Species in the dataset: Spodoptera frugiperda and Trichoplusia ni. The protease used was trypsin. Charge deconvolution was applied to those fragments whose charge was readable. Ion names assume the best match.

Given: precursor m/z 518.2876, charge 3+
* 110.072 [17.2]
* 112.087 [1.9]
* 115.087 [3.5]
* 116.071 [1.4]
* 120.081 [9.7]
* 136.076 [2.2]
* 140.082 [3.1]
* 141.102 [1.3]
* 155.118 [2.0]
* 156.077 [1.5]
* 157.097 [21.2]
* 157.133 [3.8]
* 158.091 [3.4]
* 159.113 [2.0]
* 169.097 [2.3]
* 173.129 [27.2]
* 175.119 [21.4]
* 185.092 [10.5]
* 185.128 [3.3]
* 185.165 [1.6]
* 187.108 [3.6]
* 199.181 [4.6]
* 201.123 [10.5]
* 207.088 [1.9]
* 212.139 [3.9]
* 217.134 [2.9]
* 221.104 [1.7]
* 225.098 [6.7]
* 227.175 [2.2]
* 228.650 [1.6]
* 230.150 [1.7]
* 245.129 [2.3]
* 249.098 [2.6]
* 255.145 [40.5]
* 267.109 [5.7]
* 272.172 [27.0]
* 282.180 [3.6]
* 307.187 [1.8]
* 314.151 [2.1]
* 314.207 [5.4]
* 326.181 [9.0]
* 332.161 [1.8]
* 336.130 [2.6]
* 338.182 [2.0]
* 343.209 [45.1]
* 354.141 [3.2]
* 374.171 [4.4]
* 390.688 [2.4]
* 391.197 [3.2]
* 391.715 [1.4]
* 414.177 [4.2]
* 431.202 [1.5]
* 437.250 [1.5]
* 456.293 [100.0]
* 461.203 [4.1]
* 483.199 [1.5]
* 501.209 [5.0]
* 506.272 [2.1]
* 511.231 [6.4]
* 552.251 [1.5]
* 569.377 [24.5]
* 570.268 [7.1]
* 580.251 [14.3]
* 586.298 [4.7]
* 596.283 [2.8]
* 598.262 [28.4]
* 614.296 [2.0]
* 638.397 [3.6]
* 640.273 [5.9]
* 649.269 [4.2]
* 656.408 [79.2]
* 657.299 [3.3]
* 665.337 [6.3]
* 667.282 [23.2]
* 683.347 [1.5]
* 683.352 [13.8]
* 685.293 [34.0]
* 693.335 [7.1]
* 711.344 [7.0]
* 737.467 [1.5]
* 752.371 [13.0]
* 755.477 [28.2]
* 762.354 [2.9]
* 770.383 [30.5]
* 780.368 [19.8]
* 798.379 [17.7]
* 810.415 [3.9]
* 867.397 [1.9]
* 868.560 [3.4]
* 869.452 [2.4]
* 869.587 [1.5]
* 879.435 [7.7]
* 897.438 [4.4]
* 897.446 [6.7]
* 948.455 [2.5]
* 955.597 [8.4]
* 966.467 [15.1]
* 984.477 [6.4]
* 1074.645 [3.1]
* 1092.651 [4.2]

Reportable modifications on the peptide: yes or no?
No.

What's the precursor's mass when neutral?
The neutral mass is 1551.841 Da, from (m/z − 1.00728) × 3.

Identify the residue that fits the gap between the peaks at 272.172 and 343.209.
They sit 71.037 apart, and that matches alanine (A) (residue mass 71.037).

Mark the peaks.
110.07  H immonium
112.09  R-NH3 immonium
120.08  F immonium
141.10  internal-AP-CO
157.10  a2
157.13  internal-LA-CO
158.09  y1-NH3
159.11  internal-VS-CO
169.10  internal-AP
173.13  internal-SI-CO
175.12  y1
185.09  b2
185.13  internal-LA
187.11  internal-VS
199.18  internal-IL-CO
201.12  internal-SI
207.09  internal-HS-H2O
217.13  internal-PF-CO
225.10  internal-HS
227.18  internal-IL
228.65  y4²⁺
245.13  internal-PF
249.10  internal-EH-H2O
255.15  y2-NH3
267.11  internal-EH
272.17  y2
282.18  internal-LAP
314.15  b3-H2O
314.21  internal-SIL
326.18  y3-NH3
332.16  b3
336.13  internal-EHS-H2O
338.18  internal-HSI
343.21  y3
354.14  internal-EHS
374.17  internal-PFE
390.69  b7-H2O²⁺
414.18  internal-FEH
437.25  internal-HSIV
456.29  y4
461.20  b4
501.21  internal-FEHS
511.23  internal-PFEH
569.38  y5
570.27  a5
580.25  b5-H2O
598.26  b5
638.40  y6-H2O
656.41  y6
657.30  a6
667.28  b6-H2O
685.29  b6
711.34  internal-PFEHSI
737.47  y7-H2O
755.48  y7
770.38  a7
780.37  b7-H2O
798.38  b7
868.56  y8
869.45  a8
879.44  b8-H2O
897.45  b8
955.60  y9
966.47  b9-H2O
984.48  b9
1074.65  y10-H2O
1092.65  y10

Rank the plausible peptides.
SPFEHSIVSILAPR [almost certain]

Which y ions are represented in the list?
y1, y2, y3, y4, y5, y6, y7, y8, y9 and y10.

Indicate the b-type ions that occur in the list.
b2, b3, b4, b5, b6, b7, b8 and b9.

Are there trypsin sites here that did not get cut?
Missed sites: 0.

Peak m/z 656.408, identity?
m/z 656.408 corresponds to y6, i.e. the last 6 residues (SILAPR), charge 1+.